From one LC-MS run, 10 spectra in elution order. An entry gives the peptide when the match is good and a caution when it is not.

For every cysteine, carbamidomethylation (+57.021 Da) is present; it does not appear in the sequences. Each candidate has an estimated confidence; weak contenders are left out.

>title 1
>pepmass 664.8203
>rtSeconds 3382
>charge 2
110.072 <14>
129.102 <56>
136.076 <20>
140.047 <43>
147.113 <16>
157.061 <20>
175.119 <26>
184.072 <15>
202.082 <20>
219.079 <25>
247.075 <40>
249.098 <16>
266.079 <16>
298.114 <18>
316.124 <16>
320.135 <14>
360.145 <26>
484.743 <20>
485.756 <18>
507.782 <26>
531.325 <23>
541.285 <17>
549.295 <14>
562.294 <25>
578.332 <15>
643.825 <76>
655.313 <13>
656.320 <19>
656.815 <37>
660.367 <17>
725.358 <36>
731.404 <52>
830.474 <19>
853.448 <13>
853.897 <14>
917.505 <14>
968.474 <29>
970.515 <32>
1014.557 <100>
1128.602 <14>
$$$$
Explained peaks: 175.119 -> y1 +R | 562.294 -> y5 | 725.358 -> y6 +Y | 853.448 -> y7 +K | 968.474 -> y8 +D | 484.743 -> y8^2 | 541.285 -> y9^2 +I | 247.075 -> b2 +DM | 219.079 -> a2 | 655.313 -> precursor-18^2 | 136.076 -> immonium Y
Suggested sequence: DMIDKYTQTGR via the M+1 peak (confidence 99%)
Monoisotopic mass: 1326.6238 Da | Bond coverage: 6 of 10 | Protein's organism: Nematostella vectensis

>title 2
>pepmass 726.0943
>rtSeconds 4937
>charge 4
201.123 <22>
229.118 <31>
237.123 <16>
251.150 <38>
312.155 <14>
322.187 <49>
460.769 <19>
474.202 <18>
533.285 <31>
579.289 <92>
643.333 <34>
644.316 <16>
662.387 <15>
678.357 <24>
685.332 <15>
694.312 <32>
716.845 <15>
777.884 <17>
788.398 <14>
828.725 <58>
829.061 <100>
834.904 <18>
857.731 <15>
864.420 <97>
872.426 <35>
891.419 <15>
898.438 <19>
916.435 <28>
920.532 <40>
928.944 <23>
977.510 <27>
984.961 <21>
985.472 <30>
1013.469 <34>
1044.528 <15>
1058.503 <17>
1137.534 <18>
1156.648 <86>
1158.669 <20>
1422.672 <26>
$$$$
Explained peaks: 643.333 -> y10^2 | 777.884 -> y13^2 +PGD | 834.904 -> y14^2 +N | 916.435 -> y15^2 +Y | 984.961 -> y16^2 +H | 1058.503 -> y17^2 +F | 828.725 -> y21^3 | 857.731 -> y22^3 +S | 891.419 -> y23^3 +T | 229.118 -> b2 +LD | 312.155 -> b3-18 | 201.123 -> a2 | 829.061 -> y21^3 iso1
Suggested sequence: LDTSPAAEFHYNPGDHLSVFPCNRR via the M+1 peak (confidence 90%)
Monoisotopic mass: 2899.3460 Da | Bond coverage: 9 of 24 | Protein's organism: Nematostella vectensis

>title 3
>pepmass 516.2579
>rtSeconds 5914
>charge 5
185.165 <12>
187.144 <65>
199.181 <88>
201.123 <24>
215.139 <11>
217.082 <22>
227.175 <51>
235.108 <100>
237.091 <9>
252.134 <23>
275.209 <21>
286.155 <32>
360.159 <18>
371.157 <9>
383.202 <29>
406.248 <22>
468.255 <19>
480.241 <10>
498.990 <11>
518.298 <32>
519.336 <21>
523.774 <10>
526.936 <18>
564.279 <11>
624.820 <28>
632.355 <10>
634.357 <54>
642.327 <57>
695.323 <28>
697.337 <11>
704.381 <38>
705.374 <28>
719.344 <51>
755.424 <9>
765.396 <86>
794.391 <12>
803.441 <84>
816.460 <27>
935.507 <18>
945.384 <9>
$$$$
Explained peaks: 275.209 -> y2 +KK | 406.248 -> y3 +M | 519.336 -> y4 +L | 634.357 -> y5 +D | 765.396 -> y6 +M | 383.202 -> y6^2 | 935.507 -> y8 +GI | 468.255 -> y8^2 | 624.820 -> y11^2 +PSE | 526.936 -> y14^3 +SKD | 697.337 -> y19^3 | 642.327 -> b6 | 755.424 -> b7 +L | 523.774 -> y9-18^2 | 235.108 -> a2 | 217.082 -> int. ES | 252.134 -> int. PPG | 360.159 -> int. IMD | 371.157 -> int. PSEG
Suggested sequence: DFKPPGLN[Deamidated]ESKDPSEGIMDLMKK (confidence 75%) / DFKPPGLNESKDPSEGIMDLMKK via the M+1 peak (confidence 15%)
Protein's organism: Nematostella vectensis

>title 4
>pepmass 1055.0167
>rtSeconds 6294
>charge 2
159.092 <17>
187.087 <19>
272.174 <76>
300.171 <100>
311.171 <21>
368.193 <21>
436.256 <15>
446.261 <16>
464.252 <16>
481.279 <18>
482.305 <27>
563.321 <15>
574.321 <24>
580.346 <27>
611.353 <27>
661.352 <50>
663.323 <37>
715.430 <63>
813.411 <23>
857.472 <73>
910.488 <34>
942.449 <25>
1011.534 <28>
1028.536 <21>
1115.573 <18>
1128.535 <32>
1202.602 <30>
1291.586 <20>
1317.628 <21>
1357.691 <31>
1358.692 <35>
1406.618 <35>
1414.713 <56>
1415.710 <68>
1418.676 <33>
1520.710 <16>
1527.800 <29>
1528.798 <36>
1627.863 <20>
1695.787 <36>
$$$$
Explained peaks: 446.261 -> y4 | 574.321 -> y6 +GA | 661.352 -> y7 +S | 857.472 -> y9 +PV | 1028.536 -> y11 +GN | 1115.573 -> y12 +S | 1202.602 -> y13 +S | 1317.628 -> y14 +D | 1418.676 -> y15 +T | 1695.787 -> y18 +GGY | 300.171 -> b2 +LW | 272.174 -> a2 | 311.171 -> int. NPV | 368.193 -> int. GNPV | 159.092 -> immonium W
Suggested sequence: LWLGGYTDSSGNPVSGADALK via the M+1 peak (confidence 99%)
Monoisotopic mass: 2107.0222 Da | Bond coverage: 11 of 20 | Protein's organism: Nematostella vectensis

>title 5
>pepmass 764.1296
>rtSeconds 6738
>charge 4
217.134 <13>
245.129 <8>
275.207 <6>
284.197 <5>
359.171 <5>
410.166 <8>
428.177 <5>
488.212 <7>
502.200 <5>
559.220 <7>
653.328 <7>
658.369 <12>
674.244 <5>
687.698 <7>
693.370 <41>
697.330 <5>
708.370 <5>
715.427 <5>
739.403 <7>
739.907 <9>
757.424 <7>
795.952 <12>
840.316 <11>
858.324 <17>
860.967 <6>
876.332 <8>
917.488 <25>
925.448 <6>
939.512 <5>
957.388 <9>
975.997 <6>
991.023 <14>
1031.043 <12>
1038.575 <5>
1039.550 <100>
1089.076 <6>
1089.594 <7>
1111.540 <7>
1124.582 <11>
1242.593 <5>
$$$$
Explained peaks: 275.207 -> y2 +KK | 739.403 -> y12^2 | 795.952 -> y13^2 +L | 917.488 -> y15^2 +NE | 991.023 -> y16^2 +F | 1039.550 -> y17^2 +P | 693.370 -> y17^3 | 1089.076 -> y18^2 +V | 428.177 -> b5 | 559.220 -> b6 +M | 674.244 -> b7 +D | 876.332 -> b9 +TT | 1031.043 -> y17-17^2 | 410.166 -> b5-18 | 858.324 -> b9-18 | 957.388 -> b10-18 | 217.134 -> int. PF-28 | 245.129 -> int. PF | 359.171 -> int. PFN | 488.212 -> int. PFNE | 739.907 -> y12^2 iso1
Suggested sequence: DGPSAMDTTVPFNELEVLRENEGYLKK via the M+1 peak (confidence 90%)
Monoisotopic mass: 3051.4859 Da | Bond coverage: 10 of 26 | Protein's organism: Nematostella vectensis

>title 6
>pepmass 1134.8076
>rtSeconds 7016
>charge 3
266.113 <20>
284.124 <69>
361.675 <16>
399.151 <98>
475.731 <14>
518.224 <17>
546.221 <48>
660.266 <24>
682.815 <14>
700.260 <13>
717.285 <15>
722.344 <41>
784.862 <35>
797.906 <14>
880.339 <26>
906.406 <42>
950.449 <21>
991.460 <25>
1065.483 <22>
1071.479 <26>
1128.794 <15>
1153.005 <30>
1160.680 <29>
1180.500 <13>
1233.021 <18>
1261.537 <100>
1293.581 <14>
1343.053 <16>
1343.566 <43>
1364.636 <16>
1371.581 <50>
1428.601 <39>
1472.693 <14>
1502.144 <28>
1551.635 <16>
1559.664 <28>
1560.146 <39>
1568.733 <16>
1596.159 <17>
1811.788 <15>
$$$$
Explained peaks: 722.344 -> y5 | 361.675 -> y5^2 | 950.449 -> y7 +LD | 475.731 -> y7^2 | 1065.483 -> y8 +D | 1180.500 -> y9 +D | 1293.581 -> y10 +L | 1364.636 -> y11 +A | 682.815 -> y11^2 | 1568.733 -> y13 +GF | 784.862 -> y13^2 | 1811.788 -> y16 +GGE | 906.406 -> y16^2 | 991.460 -> y18^2 +GL | 1071.479 -> y19^2 +C | 1153.005 -> y20^2 +Y | 1233.021 -> y21^2 +C | 1261.537 -> y22^2 +G | 1343.053 -> y23^2 +Y | 1371.581 -> y24^2 +G | 1428.601 -> y25^2 +N | 1502.144 -> y26^2 +F | 1559.664 -> y27^2 +D | 284.124 -> b3 +DPA | 399.151 -> b4 +D | 546.221 -> b5 +F | 660.266 -> b6 +N | 717.285 -> b7 +G | 880.339 -> b8 +Y | 266.113 -> b3-18 | 700.260 -> b7-17 | 518.224 -> a5 | 1128.794 -> precursor-17^3 | 1343.566 -> y23^2 iso1
Suggested sequence: DPADFNGYGCYCGLGGEGFALDDLDRCCVK via the M+1 peak (confidence 99%)
Monoisotopic mass: 3400.3893 Da | Bond coverage: 18 of 29 | Protein's organism: Nematostella vectensis

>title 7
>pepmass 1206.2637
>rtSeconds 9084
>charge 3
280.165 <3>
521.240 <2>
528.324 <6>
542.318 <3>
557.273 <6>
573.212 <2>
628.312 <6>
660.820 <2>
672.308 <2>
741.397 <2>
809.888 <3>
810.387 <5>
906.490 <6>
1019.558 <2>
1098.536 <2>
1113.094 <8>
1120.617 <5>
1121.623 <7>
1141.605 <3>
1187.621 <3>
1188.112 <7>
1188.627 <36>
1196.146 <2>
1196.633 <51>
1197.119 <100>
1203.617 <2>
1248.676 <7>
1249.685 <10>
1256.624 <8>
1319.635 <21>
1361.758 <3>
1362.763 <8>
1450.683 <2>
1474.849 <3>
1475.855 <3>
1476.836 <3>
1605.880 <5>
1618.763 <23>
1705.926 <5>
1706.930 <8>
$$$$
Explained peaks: 521.240 -> y5 | 1319.635 -> y12 | 1450.683 -> y13 +M | 1618.763 -> y15 +PA | 809.888 -> y15^2 | 542.318 -> b5 | 1256.624 -> b11 | 810.387 -> y15^2 iso1
Suggested sequence: IISLDPQDCLTPLSMQALPAMPESLCIVEMGGK via the M+2 peak (confidence 60%) / something unlisted (confidence 40%)

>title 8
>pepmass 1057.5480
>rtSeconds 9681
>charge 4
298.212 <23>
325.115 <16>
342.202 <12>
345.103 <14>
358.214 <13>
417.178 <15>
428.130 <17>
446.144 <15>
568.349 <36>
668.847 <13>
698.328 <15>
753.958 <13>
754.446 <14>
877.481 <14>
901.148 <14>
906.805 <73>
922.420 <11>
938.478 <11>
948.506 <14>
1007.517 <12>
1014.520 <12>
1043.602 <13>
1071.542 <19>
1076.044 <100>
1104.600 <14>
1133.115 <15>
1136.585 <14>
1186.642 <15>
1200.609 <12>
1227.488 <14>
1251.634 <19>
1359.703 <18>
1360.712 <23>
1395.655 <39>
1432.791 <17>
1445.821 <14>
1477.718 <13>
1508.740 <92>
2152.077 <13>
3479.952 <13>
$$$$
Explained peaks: 1251.634 -> y10 | 1076.044 -> y19^2 | 1359.703 -> y24^2 | 906.805 -> y24^3 | 345.103 -> b3 +DDN | 1395.655 -> b12 | 698.328 -> b12^2 | 1508.740 -> b13 +L | 1071.542 -> y9-17 | 358.214 -> int. LLM | 568.349 -> int. PPIFI
Suggested sequence: DDNLLMLVHSQELPPIFIPPDAFGTTLYNEWLAEAKK via the M+1 peak (confidence 60%) / something unlisted (confidence 40%)

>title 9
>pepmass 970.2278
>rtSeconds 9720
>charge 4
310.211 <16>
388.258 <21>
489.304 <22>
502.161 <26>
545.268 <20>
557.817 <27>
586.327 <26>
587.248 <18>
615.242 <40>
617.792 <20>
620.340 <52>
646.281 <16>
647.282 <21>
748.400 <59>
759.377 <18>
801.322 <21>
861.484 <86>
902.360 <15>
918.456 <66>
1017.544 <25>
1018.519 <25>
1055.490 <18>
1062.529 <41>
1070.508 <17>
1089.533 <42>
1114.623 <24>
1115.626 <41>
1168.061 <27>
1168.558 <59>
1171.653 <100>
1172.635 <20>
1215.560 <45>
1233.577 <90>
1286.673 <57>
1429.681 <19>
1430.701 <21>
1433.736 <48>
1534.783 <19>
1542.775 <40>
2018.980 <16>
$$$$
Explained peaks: 388.258 -> y3 +LQK | 489.304 -> y4 +T | 620.340 -> y5 +M | 748.400 -> y6 +Q | 861.484 -> y7 +L | 1114.623 -> y10 +PGV | 557.817 -> y10^2 | 1171.653 -> y11 +G | 586.327 -> y11^2 | 1286.673 -> y12 +D | 1433.736 -> y13 +F | 1534.783 -> y14 +T | 1168.061 -> y20^2 | 1233.577 -> b12 | 1429.681 -> b14 +PV | 1542.775 -> b15 +L | 759.377 -> y14-17^2 | 1430.701 -> y25-18^2 | 1215.560 -> b12-18 | 310.211 -> int. PVL | 502.161 -> int. PDEC | 615.242 -> int. PDECI | 801.322 -> int. PDECIW | 1115.626 -> y10 iso1 | 1168.558 -> y20^2 iso1
Suggested sequence: GSPPIIDGDFYAPVLPDECIWTFDGPGVLQMTLQK via the M+1 peak (confidence 90%)
Monoisotopic mass: 3875.8790 Da | Bond coverage: 13 of 34 | Protein's organism: Nematostella vectensis

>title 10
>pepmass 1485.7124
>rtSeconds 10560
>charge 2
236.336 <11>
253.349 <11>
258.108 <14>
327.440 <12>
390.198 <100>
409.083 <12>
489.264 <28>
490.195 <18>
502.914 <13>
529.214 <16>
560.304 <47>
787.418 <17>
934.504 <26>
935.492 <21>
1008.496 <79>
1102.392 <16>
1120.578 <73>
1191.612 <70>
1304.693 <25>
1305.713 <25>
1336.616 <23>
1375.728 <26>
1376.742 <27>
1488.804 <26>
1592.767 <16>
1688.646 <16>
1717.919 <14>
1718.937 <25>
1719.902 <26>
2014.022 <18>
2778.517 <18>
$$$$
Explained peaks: 390.198 -> y4 | 489.264 -> y5 +V | 560.304 -> y6 +A | 787.418 -> y8 +NL | 934.504 -> y9 +F | 1120.578 -> y10 +W | 1191.612 -> y11 +A | 1304.693 -> y12 +L | 1375.728 -> y13 +A | 1488.804 -> y14 +L | 1717.919 -> y16 +TQ | 490.195 -> b4 | 258.108 -> int. QE | 1376.742 -> y13 iso1 | 1718.937 -> y16 iso1
Suggested sequence: TMQEMDDDATLTQLALAWFNLAVGGEK via the M+2 peak (confidence 90%)
Monoisotopic mass: 2967.3994 Da | Bond coverage: 12 of 26 | Protein's organism: Nematostella vectensis

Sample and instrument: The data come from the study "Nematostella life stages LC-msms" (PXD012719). Sampled organism(s): Nematostella vectensis. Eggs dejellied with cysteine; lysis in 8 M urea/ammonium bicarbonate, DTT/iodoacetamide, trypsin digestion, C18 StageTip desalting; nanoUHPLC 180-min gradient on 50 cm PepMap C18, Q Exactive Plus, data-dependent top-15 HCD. The peptides come from proteins digested with trypsin. Which fragmentation method? HCD.